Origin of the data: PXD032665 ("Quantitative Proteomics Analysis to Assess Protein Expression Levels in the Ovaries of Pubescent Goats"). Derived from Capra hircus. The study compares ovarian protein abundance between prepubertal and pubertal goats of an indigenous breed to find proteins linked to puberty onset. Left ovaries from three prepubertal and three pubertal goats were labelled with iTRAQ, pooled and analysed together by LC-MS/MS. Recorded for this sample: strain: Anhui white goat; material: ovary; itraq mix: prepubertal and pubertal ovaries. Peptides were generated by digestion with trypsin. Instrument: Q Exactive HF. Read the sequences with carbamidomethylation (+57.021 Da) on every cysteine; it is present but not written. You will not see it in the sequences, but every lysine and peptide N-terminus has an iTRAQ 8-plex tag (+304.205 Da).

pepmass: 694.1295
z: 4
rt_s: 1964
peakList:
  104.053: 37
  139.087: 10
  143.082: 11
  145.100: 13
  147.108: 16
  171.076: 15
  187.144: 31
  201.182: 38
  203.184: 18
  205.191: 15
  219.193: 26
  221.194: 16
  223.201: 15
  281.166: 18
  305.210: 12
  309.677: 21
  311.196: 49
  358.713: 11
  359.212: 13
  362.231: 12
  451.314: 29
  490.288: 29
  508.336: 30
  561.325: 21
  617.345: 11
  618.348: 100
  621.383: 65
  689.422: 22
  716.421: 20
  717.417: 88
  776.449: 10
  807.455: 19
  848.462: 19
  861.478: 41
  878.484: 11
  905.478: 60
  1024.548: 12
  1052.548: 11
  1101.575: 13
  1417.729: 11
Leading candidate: GQAGVMGFP[+15.9949]GP[+15.9949]KGAAGEP[+15.9949]GK
P(correct): 75%
Neutral mass: 2772.489 Da
Fragment matches: 618.348 b4; 717.417 b5; 621.383 y3; 905.478 b7; 311.196 y3^2; 861.478 y12^2; 104.053 immonium M; 508.336 y2; 451.314 y1; 490.288 b2; 689.422 a5; 561.325 b3; 716.421 internal P[+15.9949]GP[+15.9949]K; 807.455 y5; 848.462 b6; 171.076 internal P[+15.9949]G; 1024.548 a8; 362.231 b1; 305.210 intact tag; 1052.548 b8; 878.484 y6; 143.082 internal AA; 776.449 y10^2